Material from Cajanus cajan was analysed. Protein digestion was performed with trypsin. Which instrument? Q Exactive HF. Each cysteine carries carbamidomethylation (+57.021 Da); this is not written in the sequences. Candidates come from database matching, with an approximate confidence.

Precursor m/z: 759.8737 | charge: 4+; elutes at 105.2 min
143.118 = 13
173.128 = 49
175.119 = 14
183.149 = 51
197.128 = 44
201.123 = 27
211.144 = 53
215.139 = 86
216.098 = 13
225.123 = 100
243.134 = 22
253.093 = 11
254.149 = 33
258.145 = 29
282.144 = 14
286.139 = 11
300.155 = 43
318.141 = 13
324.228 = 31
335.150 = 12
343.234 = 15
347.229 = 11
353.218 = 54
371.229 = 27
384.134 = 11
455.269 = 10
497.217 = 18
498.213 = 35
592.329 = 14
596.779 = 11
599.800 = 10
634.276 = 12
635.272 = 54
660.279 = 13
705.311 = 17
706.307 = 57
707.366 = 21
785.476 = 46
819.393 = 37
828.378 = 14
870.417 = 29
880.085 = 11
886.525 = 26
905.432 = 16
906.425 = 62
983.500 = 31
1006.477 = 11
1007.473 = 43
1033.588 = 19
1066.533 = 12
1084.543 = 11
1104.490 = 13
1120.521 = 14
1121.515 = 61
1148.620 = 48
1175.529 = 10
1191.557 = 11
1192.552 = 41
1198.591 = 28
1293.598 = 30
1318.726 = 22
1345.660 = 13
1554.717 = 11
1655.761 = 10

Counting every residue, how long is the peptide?
27 residues.

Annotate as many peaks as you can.
y1 +R: 175.119
y2 +C: 335.150
y3 +Y: 498.213
y4 +H: 635.272
y4^2: 318.141
y5 +A: 706.307
y6 +L: 819.393
y7 +S: 906.425
y8 +T: 1007.473
y9 +N: 1121.515
y10 +A: 1192.552
y10^2: 596.779
y11 +T: 1293.598
y14 +GGF: 1554.717
y15 +T: 1655.761
y15^2: 828.378
y23^3: 880.085
b2 +EL: 243.134
b3 +G: 300.155
y9-NH3: 1104.490
y10-NH3: 1175.529
b2-H2O: 225.123
b3-H2O: 282.144
a2: 215.139
int(SL-CO): 173.128
int(PI-CO): 183.149
int(VP): 197.128
int(SL): 201.123
int(PI): 211.144
int(NT): 216.098
int(HD): 253.093
int(GVP): 254.149
int(PII): 324.228
int(MHD): 384.134
int(PIIM): 455.269
int(IMHD): 497.217
int(PIIMH): 592.329

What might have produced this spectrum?
ELGVPIIMHDYLTGGFTANTSLAHYCR - 99%

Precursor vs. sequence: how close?
The mass error is +0.8 ppm, as the calculated m/z is 759.8731.

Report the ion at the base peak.
You are looking at b2-H2O at m/z 225.123, which corresponds to the first 2 residues (EL), charge 1+ after loss of water.

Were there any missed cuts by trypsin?
No missed cleavages.

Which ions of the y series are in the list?
y1, y2, y3, y4, y5, y6, y7, y8, y9, y10, y11, y14, y15 and y23.